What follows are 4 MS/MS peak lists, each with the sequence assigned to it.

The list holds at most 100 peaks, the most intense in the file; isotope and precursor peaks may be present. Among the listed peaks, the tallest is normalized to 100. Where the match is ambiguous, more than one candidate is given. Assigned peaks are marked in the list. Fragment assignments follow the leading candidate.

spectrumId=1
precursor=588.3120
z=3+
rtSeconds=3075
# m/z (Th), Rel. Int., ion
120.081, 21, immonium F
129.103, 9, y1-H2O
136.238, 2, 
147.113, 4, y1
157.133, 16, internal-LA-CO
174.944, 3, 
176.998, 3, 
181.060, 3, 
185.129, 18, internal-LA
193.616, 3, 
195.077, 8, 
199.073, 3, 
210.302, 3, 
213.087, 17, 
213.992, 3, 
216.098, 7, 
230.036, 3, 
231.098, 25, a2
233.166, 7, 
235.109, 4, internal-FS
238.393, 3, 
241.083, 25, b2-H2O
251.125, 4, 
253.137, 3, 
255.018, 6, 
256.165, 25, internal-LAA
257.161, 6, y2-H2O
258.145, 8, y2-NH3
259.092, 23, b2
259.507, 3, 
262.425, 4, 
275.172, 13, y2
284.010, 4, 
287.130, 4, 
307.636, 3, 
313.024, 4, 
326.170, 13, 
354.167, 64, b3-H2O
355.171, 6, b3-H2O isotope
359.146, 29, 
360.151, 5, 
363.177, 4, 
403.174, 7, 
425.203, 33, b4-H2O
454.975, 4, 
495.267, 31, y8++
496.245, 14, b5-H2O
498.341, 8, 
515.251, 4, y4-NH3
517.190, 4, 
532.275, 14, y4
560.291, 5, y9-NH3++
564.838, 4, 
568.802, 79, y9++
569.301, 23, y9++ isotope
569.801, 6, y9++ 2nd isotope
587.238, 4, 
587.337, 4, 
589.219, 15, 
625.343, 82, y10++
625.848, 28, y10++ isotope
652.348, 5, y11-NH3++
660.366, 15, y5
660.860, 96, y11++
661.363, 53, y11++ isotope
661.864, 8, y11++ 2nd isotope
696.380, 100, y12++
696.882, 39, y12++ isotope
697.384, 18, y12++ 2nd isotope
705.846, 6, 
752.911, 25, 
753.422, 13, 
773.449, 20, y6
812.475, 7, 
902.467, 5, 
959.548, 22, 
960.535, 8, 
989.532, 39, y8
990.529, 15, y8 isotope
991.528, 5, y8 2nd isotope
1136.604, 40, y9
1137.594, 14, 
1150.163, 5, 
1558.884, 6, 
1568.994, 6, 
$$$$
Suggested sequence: EELAALFSELKQEQK - secure

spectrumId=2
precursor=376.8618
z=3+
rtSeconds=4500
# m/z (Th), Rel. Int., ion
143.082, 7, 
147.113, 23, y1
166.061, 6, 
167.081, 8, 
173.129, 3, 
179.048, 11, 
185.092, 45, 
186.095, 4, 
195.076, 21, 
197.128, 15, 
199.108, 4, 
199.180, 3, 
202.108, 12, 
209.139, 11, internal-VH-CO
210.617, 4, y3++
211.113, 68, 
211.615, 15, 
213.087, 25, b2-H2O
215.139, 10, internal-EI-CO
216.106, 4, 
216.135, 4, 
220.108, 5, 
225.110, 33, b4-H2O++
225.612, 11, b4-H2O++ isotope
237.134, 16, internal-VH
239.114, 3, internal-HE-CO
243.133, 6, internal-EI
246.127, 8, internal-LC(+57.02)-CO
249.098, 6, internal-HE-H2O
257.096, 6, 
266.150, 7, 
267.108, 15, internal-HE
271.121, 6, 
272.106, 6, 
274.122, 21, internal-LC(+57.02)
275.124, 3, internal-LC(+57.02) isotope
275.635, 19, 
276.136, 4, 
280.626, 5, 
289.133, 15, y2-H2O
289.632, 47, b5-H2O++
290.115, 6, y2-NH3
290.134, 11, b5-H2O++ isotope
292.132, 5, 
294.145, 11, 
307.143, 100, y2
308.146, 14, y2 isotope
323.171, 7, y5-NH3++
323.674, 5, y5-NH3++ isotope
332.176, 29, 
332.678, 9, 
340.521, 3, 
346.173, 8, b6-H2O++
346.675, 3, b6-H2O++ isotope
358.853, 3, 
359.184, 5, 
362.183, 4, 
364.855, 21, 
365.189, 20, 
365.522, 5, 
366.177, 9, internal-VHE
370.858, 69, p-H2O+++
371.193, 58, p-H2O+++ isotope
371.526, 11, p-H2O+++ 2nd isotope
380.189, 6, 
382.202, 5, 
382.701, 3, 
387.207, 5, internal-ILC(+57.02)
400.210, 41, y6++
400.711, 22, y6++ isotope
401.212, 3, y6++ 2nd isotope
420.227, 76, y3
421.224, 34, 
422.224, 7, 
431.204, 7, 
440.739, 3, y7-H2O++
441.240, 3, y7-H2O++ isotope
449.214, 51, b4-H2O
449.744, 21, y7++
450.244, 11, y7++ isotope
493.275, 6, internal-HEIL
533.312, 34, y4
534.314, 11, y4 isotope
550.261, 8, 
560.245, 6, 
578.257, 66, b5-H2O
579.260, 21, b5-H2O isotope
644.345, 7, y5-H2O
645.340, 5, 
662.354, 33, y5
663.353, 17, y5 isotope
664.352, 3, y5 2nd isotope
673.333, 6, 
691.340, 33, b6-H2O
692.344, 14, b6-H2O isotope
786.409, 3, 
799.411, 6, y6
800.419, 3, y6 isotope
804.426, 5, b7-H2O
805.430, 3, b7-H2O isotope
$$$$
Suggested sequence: (+42.01)-STVHEILC(+57.02)K - secure

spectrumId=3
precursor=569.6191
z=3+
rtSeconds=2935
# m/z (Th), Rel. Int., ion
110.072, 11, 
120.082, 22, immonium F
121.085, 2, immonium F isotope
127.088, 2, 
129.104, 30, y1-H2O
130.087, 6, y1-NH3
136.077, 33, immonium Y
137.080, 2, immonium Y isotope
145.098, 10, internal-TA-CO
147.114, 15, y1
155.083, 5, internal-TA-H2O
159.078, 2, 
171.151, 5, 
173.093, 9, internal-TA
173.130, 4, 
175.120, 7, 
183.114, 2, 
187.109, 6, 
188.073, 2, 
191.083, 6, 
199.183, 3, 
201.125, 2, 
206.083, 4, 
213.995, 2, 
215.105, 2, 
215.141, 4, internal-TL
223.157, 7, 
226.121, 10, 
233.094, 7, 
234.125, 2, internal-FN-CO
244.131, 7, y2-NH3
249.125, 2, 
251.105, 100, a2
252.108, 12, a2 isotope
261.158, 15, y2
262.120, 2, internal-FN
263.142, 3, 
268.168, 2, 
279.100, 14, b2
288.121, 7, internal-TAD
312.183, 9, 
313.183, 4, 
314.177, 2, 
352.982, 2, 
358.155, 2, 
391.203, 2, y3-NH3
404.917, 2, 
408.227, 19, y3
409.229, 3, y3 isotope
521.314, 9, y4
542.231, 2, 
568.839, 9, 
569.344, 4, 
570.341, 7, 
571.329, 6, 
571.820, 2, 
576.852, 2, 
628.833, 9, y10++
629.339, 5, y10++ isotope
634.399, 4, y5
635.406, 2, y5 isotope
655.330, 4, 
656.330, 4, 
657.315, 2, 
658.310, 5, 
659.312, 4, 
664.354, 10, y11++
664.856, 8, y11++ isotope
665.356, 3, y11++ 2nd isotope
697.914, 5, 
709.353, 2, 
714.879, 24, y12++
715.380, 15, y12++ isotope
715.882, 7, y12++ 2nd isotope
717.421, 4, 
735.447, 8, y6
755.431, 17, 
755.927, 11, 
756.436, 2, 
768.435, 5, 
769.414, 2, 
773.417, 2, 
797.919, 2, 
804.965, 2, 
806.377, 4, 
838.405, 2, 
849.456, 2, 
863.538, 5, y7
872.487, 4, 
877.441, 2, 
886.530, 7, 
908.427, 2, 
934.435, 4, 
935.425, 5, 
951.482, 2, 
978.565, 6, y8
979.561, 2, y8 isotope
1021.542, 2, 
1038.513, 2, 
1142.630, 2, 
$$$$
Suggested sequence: N(+0.98)YTADYDKTLIFNK - secure

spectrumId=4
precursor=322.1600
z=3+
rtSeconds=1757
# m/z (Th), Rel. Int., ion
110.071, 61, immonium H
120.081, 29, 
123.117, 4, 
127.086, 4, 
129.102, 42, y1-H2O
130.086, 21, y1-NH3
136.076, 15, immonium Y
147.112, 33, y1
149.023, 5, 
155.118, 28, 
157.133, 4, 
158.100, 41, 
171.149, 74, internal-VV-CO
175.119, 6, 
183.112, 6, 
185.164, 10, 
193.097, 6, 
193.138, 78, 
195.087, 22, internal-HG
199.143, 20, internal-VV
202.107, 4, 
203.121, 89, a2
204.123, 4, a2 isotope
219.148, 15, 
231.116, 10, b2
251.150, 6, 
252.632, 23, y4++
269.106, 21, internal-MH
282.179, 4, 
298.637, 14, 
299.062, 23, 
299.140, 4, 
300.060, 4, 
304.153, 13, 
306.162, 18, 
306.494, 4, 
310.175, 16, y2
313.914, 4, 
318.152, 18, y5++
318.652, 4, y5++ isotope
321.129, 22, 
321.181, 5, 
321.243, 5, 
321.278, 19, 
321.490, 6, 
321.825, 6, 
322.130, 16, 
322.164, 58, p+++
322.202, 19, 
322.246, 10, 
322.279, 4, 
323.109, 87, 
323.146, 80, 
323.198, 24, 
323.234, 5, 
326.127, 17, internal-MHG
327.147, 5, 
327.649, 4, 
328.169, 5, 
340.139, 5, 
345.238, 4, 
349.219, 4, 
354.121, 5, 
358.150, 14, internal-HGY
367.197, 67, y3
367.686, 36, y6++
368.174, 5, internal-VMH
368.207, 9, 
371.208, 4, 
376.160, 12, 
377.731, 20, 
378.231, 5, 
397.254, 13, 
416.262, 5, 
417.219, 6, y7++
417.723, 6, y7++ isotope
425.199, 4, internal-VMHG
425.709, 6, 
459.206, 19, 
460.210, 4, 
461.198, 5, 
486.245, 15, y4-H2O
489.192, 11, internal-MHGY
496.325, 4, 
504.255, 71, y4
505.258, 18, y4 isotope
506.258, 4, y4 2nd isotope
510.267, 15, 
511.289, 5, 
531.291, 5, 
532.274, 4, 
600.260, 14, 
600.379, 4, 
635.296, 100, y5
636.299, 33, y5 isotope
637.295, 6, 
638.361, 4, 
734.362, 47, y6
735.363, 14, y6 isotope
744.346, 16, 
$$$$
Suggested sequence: MVVMHGYK - probable

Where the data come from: The sample material stems from Homo sapiens. Proteins were digested with trypsin. For these spectra the fragmentation method was HCD.